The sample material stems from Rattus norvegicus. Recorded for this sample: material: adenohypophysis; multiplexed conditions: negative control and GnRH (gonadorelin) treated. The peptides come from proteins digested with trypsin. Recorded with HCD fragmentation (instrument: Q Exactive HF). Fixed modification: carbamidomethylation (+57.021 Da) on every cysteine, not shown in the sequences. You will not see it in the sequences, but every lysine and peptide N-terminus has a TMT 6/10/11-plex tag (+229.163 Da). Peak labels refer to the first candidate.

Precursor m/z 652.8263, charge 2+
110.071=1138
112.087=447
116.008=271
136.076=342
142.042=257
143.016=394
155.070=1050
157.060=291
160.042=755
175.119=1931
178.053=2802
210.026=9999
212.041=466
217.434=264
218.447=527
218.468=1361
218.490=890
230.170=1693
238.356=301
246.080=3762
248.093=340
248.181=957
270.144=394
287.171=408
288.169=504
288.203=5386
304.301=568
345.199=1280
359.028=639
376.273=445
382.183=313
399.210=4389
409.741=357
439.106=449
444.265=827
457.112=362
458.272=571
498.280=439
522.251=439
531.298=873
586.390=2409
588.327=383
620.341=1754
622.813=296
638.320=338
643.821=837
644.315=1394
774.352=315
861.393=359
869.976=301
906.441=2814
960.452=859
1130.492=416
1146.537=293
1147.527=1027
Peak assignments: 175.119 y1; 399.210 y3; 774.352 y6; 861.393 y7; 960.452 y8; 345.199 b1; 444.265 b2; 531.298 b3; 906.441 b6; 522.251 b7(2+); 382.183 y3-NH3; 643.821 prec-H2O(2+); 644.315 prec-NH3(2+); 110.071 imm H; 112.087 imm R-NH3; 136.076 imm Y; 230.170 tag ion
Proposed peptide: DVSPYDHSR
Confidence in the match: 99%
Formula: C53[13C]4H86N15[15N]O19
Calculated mass: 1303.6360 Da
Matched intensity: 32%
Bond coverage: 6 of 8
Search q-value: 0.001
Protein: Tyrosine-protein phosphatase non-receptor type 2 (Ptpn2, P35233)